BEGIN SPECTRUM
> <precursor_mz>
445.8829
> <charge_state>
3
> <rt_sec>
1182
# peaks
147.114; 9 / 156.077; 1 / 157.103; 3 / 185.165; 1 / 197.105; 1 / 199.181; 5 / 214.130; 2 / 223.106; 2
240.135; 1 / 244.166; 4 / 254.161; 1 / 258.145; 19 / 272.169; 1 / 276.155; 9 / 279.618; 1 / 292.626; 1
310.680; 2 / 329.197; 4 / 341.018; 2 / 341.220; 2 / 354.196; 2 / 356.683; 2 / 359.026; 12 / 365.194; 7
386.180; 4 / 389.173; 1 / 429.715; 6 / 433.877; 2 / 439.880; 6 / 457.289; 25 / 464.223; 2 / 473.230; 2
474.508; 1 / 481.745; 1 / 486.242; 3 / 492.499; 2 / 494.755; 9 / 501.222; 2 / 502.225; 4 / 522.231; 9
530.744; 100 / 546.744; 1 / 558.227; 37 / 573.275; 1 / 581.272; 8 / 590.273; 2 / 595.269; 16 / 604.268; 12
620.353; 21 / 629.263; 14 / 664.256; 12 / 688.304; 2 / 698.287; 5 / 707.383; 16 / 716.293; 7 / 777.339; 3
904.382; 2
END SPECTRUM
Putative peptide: GRGDGDASYGRPK
Certainty: strong, 90%
Competing matches: none
PTMs: none
Theoretical neutral mass: 1334.6327 Da
Error: -4.4 ppm
Matched intensity: 41%
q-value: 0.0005
Peak labels:
mz,ion
147.114,y(1)
244.166,y(2)
457.289,y(4)
620.353,y(5)
310.680,y(5)^2
707.383,y(6)
354.196,y(6)^2
214.130,b(2)
386.180,b(4)
558.227,b(6)
279.618,b(6)^2
629.263,b(7)
716.293,b(8)
546.744,b(11)^2
595.269,b(12)^2
197.105,b(2)-17
698.287,b(8)-18
688.304,a(8)
439.880,prec-18^3
254.161,RP internal
464.223,SYGR internal

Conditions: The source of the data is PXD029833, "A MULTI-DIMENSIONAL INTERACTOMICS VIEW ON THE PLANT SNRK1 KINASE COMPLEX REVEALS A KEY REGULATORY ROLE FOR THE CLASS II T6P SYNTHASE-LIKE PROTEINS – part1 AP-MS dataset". The sample analysed here came from Arabidopsis thaliana. Peptides were produced with trypsin as the protease.